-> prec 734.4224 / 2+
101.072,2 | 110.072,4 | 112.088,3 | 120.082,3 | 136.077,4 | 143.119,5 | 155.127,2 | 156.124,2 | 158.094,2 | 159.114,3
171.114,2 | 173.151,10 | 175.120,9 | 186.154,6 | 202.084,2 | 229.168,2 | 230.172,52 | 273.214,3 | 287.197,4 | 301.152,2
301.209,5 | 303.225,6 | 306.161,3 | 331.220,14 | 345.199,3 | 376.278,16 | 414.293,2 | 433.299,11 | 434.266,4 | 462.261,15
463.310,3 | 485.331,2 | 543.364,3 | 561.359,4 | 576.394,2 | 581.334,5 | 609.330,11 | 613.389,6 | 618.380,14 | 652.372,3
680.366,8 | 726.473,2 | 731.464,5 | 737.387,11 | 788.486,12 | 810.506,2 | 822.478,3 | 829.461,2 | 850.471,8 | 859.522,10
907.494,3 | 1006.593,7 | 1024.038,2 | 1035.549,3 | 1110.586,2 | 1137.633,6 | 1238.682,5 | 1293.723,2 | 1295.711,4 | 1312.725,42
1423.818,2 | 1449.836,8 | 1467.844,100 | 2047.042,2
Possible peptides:
1. [+229.1629]-TMFAGLGQGK[+229.1629]: 0.99
Calculated monoisotopic mass: 1466.8321 Da; Precursor mass error: -1.3 ppm; Intensity explained: 67%; Cleavages seen: 9 of 9; Protein match: ATP-dependent protease ATPase subunit HslU (hslU, Q0KF69); Location: 201-210; Measured neutral mass: 1466.830 Da
Labelled peaks:
* 1467.844 = parent
* 230.172 = whole tag
* 376.278 = y(1)
* 462.261 = b(2)
* 618.380 = y(4)
* 331.220 = b(1)
* 788.486 = y(6)
* 433.299 = y(2)
* 609.330 = b(3)
* 737.387 = b(5)
* 859.522 = y(7)
* 680.366 = b(4)
* 850.471 = b(6)
* 1006.593 = y(8)
* 1137.633 = y(9)
* 303.225 = a(1)
* 581.334 = a(3)
* 731.464 = y(5)
* 561.359 = y(3)
* 434.266 = a(2)
* 822.478 = a(6)
* 120.082 = Imm-F
* 907.494 = b(7)
* 1035.549 = b(8)
* 652.372 = a(4)
* 101.072 = Imm-Q

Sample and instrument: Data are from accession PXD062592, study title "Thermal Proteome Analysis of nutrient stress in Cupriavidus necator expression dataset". The sample analysed here came from Cupriavidus necator H16. Conditions of this sample: strain: H16; material: cells. The digestion used trypsin. Tandem mass spectra were obtained on Q Exactive. Charge deconvolution was applied to those fragments whose charge was readable.